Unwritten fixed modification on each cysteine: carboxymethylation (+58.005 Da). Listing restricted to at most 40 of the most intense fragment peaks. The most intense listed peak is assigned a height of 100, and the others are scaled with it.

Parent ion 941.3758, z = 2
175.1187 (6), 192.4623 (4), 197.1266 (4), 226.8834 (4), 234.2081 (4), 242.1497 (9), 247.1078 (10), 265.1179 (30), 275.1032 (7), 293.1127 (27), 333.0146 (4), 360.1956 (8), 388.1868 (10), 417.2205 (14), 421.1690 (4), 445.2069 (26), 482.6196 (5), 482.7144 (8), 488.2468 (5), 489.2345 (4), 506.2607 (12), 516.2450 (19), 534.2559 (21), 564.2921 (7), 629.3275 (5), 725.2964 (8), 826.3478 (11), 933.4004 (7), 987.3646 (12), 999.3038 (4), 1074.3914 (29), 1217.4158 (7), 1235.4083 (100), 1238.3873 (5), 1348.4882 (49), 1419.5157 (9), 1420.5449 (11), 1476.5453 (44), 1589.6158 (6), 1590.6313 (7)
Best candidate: EYLGAICSCTCFGGQR, high, 99%
Monoisotopic mass: 1880.7379 Da
Precursor error: -0.5 ppm
Explained intensity: 85%
Bond coverage: 13 of 15
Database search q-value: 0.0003
Species: Mus musculus
Neutral mass: 1880.737 Da
Order taken from the database: E1-Y2, G14-Q15
Interpreted peaks: 175.12: y1, 242.15: int(LGA), 265.12: a2, 275.10: b2-H2O, 293.11: b2, 360.20: y3, 388.19: b3-H2O, 417.22: y4, 445.21: b4-H2O, 506.26: a5, 516.25: b5-H2O, 534.26: b5, 564.29: y5, 629.33: b6-H2O, 725.30: y6, 826.35: y7, 987.36: y8, 1074.39: y9, 1217.42: y10-H2O, 1235.41: y10, 1348.49: y11, 1419.52: y12, 1476.55: y13, 1589.62: y14, 1590.63: y14 isotope

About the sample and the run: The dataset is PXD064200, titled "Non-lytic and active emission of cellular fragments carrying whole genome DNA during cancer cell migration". Biological source: Mus musculus. The proteins underwent trypsin digestion. Source instrument: Orbitrap Fusion.